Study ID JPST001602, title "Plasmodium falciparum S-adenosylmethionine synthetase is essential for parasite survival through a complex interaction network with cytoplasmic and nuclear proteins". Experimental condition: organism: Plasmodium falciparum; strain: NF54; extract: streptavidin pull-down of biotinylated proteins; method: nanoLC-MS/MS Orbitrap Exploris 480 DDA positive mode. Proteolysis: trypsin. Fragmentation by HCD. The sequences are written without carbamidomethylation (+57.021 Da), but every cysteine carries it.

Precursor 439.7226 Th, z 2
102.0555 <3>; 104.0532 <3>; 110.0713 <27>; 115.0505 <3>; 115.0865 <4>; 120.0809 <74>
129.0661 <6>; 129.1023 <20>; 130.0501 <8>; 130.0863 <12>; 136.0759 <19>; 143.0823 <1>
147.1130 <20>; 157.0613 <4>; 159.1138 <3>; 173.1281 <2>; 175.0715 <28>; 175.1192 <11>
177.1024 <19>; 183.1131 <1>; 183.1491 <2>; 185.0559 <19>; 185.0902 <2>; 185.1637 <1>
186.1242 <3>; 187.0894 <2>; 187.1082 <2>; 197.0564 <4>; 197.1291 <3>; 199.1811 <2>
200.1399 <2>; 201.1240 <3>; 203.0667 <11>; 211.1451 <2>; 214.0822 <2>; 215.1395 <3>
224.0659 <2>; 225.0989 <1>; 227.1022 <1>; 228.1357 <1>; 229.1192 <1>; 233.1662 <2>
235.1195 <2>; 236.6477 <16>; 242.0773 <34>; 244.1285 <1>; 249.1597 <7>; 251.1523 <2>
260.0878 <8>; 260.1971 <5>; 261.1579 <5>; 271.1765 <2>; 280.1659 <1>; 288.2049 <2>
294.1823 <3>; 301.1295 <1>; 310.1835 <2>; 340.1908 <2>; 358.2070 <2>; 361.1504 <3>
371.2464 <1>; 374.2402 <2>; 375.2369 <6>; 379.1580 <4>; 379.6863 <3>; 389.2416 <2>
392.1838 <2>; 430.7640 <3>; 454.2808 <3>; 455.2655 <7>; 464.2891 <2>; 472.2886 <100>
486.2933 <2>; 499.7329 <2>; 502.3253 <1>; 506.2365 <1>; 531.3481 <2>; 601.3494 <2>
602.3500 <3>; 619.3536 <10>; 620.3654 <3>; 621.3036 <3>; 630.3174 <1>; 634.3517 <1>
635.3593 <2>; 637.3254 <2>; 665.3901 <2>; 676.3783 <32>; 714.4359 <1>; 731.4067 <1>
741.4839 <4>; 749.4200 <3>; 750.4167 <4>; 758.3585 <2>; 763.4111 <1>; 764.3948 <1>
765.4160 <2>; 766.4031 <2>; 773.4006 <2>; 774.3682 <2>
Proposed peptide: DSGFPSIR (high)
Mods: none; Molecular formula: C38H59N11O13; Theoretical neutral mass: 877.4294 Da; Bonds covered: 7 of 7; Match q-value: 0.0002; Neutral mass: 877.431 Da; Residues whose order the peaks leave open: none
Annotation: y4 at 472.2886; Imm-F at 120.0809; b3-H2O at 242.0773; y6 at 676.3783; a2 at 175.0715; b2-H2O at 185.0559; y4²⁺ at 236.6477; y1 at 175.1192; b2 at 203.0667; y5 at 619.3536; b3 at 260.0878; y4-NH3 at 455.2655; y3 at 375.2369; y4-H2O at 454.2808; internal-SI at 201.1240; y3-NH3 at 358.2070; internal-SI-CO at 173.1281; y2-NH3 at 271.1765; y2 at 288.2049; y5²⁺ at 310.1835; y5-H2O at 601.3494; y4-NH3²⁺ at 228.1357; y7 at 763.4111; internal-SI-H2O at 183.1131